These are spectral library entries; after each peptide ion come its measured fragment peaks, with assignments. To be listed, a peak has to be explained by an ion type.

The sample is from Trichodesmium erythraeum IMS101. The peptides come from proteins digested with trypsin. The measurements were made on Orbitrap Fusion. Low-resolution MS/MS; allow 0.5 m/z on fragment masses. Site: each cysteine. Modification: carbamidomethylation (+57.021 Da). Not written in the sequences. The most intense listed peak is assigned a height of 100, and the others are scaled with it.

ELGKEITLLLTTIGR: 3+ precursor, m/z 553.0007
ion at 547.24, 100 y5
ion at 660.28, 66 y6
ion at 446.19, 41 y4
ion at 548.21, 33 y5 M+1
ion at 884.40, 30 b8
ion at 215.04, 25 a2 or y2-NH3
ion at 753.27, 25 b7-H2O
ion at 642.27, 24 y6-H2O or a6
ion at 773.37, 21 y7
ion at 661.29, 21 y6 M+1
ion at 345.11, 19 y3
ion at 885.37, 18 b8 M+1
ion at 866.41, 16 b8-H2O
ion at 539.24, 14 b5-H2O
ion at 557.17, 12 b5
ion at 670.29, 12 b6
ion at 529.26, 12 y5-H2O
ion at 447.20, 11 y4 M+1
ion at 755.40, 10 y7-H2O or y14-H2O^2+
ion at 997.44, 9 b9
ion at 411.18, 9 b4-NH3
ion at 652.21, 8 b6-H2O
ion at 433.66, 8 b8-H2O^2+
ion at 410.05, 8 b4-H2O
ion at 232.09, 6 y2
P(correct): 99%